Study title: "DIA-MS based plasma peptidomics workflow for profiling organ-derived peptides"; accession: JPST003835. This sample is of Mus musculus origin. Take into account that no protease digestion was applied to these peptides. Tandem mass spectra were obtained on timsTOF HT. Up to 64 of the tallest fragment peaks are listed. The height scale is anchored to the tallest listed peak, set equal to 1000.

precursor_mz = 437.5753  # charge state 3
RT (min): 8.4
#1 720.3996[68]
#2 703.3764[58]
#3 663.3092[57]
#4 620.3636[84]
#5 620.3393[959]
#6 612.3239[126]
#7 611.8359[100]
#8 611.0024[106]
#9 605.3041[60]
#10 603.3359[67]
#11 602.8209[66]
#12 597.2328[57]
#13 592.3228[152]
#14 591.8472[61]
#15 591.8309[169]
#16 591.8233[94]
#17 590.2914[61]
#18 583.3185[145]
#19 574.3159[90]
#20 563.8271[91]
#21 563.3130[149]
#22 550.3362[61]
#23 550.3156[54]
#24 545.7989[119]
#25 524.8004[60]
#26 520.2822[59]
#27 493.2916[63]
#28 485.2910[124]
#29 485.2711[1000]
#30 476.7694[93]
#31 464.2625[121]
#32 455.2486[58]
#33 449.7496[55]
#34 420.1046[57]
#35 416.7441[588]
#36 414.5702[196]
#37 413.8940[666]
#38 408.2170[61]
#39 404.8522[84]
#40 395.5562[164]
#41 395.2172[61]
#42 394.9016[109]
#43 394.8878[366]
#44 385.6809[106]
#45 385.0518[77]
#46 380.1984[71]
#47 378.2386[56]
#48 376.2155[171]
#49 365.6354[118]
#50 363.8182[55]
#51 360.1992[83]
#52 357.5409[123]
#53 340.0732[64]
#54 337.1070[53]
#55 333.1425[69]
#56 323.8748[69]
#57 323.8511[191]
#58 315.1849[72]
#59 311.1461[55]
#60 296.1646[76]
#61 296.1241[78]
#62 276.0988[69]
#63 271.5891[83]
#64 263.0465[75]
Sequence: AGGGVHIQPRYR
Probability: 0.99
Close rivals: none close
Modifications: none; Precursor error: +2.8 ppm; Bonds covered: 6 of 11; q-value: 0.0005; Source protein: NADH dehydrogenase [ubiquinone] 1 beta subcomplex subunit 2, mitochondrial (Ndufb2, Q9CPU2); Location: 34-45; Organism: Mus musculus; Neutral mass: 1309.704 Da
Peak assignments:
- y5++, 360.1992
- y10+++, 394.8878
- y11+++, 413.8940
- y6++, 416.7441
- y7++, 485.2711
- y9++, 563.3130
- b7-H2O, 574.3159
- y10-NH3++, 583.3185
- y10++, 591.8309
- b7, 592.3228
- y11-NH3++, 611.8359
- y11++, 620.3393